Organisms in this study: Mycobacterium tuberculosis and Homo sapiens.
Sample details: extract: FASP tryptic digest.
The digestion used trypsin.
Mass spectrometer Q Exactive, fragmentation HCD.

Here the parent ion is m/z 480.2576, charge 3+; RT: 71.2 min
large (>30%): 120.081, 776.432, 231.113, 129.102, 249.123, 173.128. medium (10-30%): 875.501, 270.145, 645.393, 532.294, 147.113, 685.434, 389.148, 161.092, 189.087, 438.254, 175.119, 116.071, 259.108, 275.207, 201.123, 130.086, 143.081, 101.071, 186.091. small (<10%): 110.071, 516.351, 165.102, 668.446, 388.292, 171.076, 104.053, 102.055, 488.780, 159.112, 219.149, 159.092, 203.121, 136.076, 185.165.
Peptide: EFVSTVMEQLKK (very strong)
PTMs: none | Formula: C64H107N15O20S | Bonds covered: 9 of 11 | Protein match: Integrin alpha-M (ITGAM, P11215) | Protein positions: 171-182 | Species: Homo sapiens | Measured neutral mass: 1437.751 Da
Peak labels:
mz,ion
147.113,y1
275.207,y2
388.292,y3
516.351,y4
645.393,y5
776.432,y6
875.501,y7
438.254,y7^2
488.780,y8^2
532.294,y9^2
129.102,y1-18
130.086,y1-17
259.108,b2-18
102.055,a1
249.123,a2
161.092,ST-28 internal
171.076,ST-18 internal
173.128,TV-28 internal
189.087,ST internal
201.123,TV internal
389.148,MEQ internal
101.071,immonium Q
104.053,immonium M
120.081,immonium F